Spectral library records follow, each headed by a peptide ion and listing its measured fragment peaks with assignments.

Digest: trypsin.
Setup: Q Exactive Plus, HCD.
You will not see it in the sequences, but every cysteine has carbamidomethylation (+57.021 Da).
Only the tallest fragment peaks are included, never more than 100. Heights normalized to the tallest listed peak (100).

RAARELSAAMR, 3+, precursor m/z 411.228
> 86.0968 100 imm(L/I)
> 88.0396 3
> 97.6658 4
> 101.0710 6
> 101.1074 4
> 102.0552 12 imm(E)
> 104.0530 11 imm(M)
> 110.0714 19
> 112.0870 10 imm(R-NH3)
> 113.0708 4
> 115.0867 11 AA-CO internal
> 116.0706 5
> 120.0808 17
> 124.0396 3
> 129.1022 55
> 130.0495 3
> 130.0862 22
> 131.0814 3 SA-CO internal
> 136.0651 3
> 136.0755 40
> 141.0654 4 SA-H2O internal
> 141.1021 5
> 143.0812 3 AA internal
> 143.1173 5
> 147.1125 32
> 155.0814 3
> 157.1084 3 y1-H2O
> 157.1336 7
> 158.0919 9 y1-NH3
> 159.0764 3 SA internal
> 159.1125 3
> 169.0964 3
> 173.1281 7 LS-CO internal
> 174.0693 3
> 175.1187 30 y1
> 185.1278 3
> 197.1283 3
> 201.1230 3 LS internal
> 211.1188 3 b2-NH3
> 218.1498 4
> 226.1190 3
> 226.1545 5
> 228.1460 10 b2
> 244.1655 3
> 249.1606 8
> 254.1602 3
> 262.1371 6
> 278.6690 7
> 289.1317 6 y2-NH3
> 292.6664 5 b5++
> 299.1823 4 b3
> 306.1584 3 y2
> 361.1903 7
> 375.2004 3
> 377.1949 9 y3
> 391.5454 4
> 391.8796 5
> 392.7243 3 b7++
> 401.5576 3
> 403.2217 4
> 405.2214 5 precursor-H2O+++
> 405.5520 32 precursor-NH3+++
> 414.2497 6
> 417.2567 3
> 422.2297 4
> 428.2419 10 b8++
> 438.2590 7 b4-NH3
> 446.2339 3
> 448.2325 14 y4
> 449.7641 12
> 455.2487 5 b9-NH3++
> 463.7605 27 b9++
> 472.7613 3
> 485.2810 3
> 502.7674 7 y9++
> 515.2880 10
> 524.2552 3
> 527.7778 7
> 529.2792 8 b10++
> 535.2642 26 y5
> 538.2869 25 y10++
> 539.2983 7
> 543.2778 3
> 546.3011 3
> 547.3054 4
> 559.7754 7
> 560.2870 4
> 567.2988 18 b5-NH3
> 578.2997 3
> 586.8136 16
> 618.3088 5
> 620.3218 4
> 638.3525 3
> 647.3401 3
> 648.3506 11 y6
> 680.3721 3
> 694.3756 7
> 697.3471 3
> 777.3885 4 y7
> 843.4509 8
P(correct): 0.99